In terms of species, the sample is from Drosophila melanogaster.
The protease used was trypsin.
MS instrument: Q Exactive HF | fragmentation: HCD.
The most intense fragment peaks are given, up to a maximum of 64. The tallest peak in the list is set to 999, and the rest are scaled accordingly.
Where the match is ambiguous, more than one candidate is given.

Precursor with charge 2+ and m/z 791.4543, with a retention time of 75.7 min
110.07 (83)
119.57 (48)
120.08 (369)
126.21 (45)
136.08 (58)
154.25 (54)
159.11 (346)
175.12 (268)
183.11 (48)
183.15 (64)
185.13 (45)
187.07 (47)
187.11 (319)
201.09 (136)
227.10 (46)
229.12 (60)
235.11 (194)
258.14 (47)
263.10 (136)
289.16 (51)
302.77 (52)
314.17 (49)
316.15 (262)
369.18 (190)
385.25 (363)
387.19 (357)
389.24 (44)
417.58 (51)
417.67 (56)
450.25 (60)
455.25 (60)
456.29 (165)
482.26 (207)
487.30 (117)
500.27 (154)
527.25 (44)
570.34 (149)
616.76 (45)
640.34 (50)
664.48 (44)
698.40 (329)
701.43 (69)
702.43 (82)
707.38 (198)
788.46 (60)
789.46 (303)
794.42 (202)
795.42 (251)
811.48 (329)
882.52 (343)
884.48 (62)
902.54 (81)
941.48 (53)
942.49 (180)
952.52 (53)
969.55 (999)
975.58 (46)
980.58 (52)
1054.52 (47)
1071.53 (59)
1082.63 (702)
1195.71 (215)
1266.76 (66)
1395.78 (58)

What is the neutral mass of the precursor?
Neutral mass: 1580.894 Da; formula: (m/z − 1.00728) × 2.

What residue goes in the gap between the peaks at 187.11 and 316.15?
Peak-to-peak difference 129.04; matches glutamate (E), residue mass 129.04.

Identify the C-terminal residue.
Residue: arginine (R).

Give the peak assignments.
175.12	y1
385.25	y3
456.29	y4
570.34	y5
698.40	y6
811.48	y7
882.52	y8
969.55	y9
1082.63	y10
1195.71	y11
1266.76	y12
1395.78	y13
187.11	b2
316.15	b3
387.19	b4
500.27	b5
952.52	y9-NH3
369.18	b4-H2O
482.26	b5-H2O
159.11	a2
185.13	int(AL)
201.09	int(EA)
229.12	int(VE)
314.17	int(EAL)

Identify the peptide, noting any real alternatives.
SVEALLSALQNAPLR, 0.99